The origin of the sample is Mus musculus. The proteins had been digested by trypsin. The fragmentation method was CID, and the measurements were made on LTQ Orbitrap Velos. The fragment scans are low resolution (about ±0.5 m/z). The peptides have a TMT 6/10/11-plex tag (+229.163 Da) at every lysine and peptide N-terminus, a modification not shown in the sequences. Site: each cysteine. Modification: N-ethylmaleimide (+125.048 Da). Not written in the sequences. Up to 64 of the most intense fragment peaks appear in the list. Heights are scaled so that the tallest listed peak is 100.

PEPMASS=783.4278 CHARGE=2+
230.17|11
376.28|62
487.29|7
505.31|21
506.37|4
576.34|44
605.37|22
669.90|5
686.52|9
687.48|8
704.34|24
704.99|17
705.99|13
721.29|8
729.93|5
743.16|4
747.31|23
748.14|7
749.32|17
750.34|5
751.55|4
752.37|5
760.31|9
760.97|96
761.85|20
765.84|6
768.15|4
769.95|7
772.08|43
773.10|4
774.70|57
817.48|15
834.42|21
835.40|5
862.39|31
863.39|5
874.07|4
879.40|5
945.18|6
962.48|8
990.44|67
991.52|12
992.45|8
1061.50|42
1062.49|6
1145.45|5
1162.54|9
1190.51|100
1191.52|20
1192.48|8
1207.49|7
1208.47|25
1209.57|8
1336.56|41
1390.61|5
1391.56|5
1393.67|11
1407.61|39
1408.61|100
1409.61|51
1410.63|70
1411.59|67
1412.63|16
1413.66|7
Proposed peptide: CQYLQAEK
Confidence in the match: firm
Could also be: none
Mods: only the fixed ones
Molecular formula: C64[13C]8H114N14[15N]2O20S
Calculated monoisotopic mass: 1564.8325 Da
Precursor error: +5.4 ppm
Bond coverage: 5 of 7
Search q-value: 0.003
Organism: Mus musculus
Precursor neutral mass: 1564.841 Da
Residues the ladder does not order: C1-Y3
Annotated peaks: 1190.51 = b7, 990.44 = b5, 376.28 = y1, 774.70 = prec-H2O++, 576.34 = y3, 1061.50 = b6, 862.39 = b4, 704.34 = y4, 834.42 = a4, 505.31 = y2, 1191.52 = b7 13C, 749.32 = b3, 817.48 = y5, 991.52 = b5 13C, 1162.54 = a7, 962.48 = y6-H2O or a5, 721.29 = a3, 487.29 = y2-H2O, 1062.49 = b6 13C, 750.34 = b3 13C, 863.39 = b4 13C, 506.37 = y2 13C